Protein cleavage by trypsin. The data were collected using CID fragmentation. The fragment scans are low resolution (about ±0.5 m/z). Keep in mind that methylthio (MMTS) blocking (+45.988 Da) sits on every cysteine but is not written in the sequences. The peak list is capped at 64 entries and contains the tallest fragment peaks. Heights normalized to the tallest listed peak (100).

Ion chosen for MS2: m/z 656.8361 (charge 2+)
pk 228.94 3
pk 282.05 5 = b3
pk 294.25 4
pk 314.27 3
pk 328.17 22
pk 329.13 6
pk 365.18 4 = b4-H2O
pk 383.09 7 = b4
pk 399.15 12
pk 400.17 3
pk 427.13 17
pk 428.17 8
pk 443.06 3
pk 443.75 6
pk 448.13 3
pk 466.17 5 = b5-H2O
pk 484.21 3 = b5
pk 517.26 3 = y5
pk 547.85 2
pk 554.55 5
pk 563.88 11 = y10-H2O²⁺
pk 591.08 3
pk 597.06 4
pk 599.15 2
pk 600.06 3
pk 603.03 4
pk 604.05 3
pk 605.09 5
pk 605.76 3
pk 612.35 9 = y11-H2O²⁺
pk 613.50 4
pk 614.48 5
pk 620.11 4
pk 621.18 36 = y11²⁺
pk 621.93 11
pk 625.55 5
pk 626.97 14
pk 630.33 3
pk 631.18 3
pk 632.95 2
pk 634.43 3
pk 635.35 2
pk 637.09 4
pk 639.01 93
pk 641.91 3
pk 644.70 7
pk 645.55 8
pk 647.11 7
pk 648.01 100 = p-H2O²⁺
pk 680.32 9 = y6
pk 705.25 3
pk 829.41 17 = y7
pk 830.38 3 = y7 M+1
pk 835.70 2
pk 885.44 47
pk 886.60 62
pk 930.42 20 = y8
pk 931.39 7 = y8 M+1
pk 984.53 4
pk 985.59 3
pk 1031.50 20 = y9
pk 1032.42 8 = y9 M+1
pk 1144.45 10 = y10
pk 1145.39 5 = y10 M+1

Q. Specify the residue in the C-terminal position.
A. Lysine [K].

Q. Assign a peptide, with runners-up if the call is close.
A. APLTTCYSLVAK
How sure: near certain

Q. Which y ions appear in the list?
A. y5, y6, y7, y8, y9, y10 and y11.

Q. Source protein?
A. Vitellogenin-3 (vit-3, Q9N4J2, Caenorhabditis elegans), residues 1325 to 1336; number of other genes with the same peptide: 2.

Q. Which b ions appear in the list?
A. b3, b4 and b5.

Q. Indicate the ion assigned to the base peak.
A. The ion p-H2O²⁺ gives the peak at m/z 648.01; it corresponds to the whole peptide after loss of water.